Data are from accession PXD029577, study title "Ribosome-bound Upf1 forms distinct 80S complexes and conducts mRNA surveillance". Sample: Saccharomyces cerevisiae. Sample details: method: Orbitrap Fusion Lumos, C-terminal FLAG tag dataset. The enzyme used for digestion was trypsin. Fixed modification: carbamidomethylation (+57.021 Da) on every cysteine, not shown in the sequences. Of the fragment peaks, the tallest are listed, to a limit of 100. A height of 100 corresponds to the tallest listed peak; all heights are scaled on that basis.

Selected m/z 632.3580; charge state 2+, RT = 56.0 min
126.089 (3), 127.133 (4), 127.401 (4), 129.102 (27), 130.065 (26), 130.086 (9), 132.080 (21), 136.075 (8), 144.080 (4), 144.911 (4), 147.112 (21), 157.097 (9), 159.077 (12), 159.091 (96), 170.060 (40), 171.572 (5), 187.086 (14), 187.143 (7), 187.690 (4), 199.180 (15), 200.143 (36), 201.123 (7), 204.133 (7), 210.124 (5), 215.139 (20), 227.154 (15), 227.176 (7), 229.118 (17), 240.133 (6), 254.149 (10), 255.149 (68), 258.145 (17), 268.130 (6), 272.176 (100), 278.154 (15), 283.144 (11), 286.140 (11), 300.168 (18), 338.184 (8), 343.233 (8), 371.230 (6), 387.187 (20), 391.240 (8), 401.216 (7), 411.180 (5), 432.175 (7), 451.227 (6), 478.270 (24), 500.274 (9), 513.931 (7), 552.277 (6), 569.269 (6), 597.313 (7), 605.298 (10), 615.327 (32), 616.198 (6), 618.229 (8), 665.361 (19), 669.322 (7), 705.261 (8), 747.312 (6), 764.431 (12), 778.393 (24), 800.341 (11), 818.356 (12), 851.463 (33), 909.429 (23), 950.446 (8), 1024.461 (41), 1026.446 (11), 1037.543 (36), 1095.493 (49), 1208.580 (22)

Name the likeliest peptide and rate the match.
ILWSVLTEFR (99%)

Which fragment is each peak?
{"imm. W": 159.091, "a2": 199.180, "b2": 227.176, "y3": 451.227, "y4": 552.277, "y5": 665.361, "y6": 764.431, "y7": 851.463, "y8": 1037.543}

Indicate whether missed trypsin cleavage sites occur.
No.